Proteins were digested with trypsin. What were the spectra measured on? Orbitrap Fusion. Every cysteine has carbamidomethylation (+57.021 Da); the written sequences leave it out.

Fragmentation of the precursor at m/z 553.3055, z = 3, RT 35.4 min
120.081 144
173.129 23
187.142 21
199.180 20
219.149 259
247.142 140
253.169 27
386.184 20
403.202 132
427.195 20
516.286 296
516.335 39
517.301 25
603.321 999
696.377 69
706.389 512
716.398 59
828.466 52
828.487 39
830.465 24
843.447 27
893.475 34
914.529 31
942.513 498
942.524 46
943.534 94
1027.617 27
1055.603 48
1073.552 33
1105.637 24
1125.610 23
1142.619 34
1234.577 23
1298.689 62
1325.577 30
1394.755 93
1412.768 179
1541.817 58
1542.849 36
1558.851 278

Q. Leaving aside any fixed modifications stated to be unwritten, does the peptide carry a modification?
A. None to report.

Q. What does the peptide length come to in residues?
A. Number of residues: 15.

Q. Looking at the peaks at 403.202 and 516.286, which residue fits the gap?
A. The gap is 113.084, which matches leucine or isoleucine (L/I), residue mass 113.084.

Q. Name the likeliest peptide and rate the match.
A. VFLRPGTGNISINNR [0.99]

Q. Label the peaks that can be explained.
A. 120.08: immonium F, 219.15: a2, 247.14: b2, 386.18: y3-NH3, 403.20: y3, 427.20: int PGTGN, 516.29: y4, 516.34: b4, 603.32: y5, 706.39: y13^2, 716.40: y6, 828.47: b8, 942.51: b9, 1055.60: b10, 1125.61: b11-NH3, 1142.62: b11, 1298.69: y12, 1394.76: y13-NH3, 1541.82: y14-NH3, 1558.85: y14

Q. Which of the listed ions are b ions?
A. b2, b4, b8, b9, b10 and b11.